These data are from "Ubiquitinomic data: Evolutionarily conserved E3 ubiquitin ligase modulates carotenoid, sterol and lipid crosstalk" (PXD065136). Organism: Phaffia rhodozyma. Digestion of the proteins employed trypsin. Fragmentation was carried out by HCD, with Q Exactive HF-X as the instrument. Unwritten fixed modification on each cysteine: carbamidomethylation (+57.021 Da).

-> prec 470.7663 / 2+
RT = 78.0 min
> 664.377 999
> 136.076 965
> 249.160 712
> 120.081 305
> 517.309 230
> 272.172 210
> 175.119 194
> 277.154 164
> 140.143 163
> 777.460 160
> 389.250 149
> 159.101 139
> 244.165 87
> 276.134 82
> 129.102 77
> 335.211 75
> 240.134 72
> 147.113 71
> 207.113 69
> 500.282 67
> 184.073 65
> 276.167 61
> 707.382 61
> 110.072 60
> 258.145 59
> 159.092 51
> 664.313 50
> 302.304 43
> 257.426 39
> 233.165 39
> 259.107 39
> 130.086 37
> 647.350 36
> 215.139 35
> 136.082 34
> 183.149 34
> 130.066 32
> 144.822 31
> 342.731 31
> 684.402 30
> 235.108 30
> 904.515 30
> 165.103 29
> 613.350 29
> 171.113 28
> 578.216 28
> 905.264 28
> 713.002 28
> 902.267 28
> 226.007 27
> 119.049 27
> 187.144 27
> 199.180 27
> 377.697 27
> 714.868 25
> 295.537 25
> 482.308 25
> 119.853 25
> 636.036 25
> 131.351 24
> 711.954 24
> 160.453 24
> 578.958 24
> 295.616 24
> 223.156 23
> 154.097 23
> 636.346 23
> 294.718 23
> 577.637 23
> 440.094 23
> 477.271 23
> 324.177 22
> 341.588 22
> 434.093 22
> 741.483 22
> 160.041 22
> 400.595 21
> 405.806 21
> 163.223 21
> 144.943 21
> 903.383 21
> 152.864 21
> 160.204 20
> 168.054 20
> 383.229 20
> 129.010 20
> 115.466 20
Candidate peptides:
1. YLFQLTR - 0.99
Calculated monoisotopic mass: 939.5178 Da
Mass error: +0.3 ppm
Bonds covered: 6 of 6
Organism: Phaffia rhodozyma
Annotation: 664.38: y5, 136.08: immonium Y, 249.16: a2, 120.08: immonium F, 517.31: y4, 175.12: y1, 277.15: b2, 777.46: y6, 389.25: y3, 276.13: int. FQ, 500.28: y4-NH3, 276.17: y2, 647.35: b5-H2O, 215.14: int. LT, 187.14: int. LT-CO, 324.18: y5-NH3 2+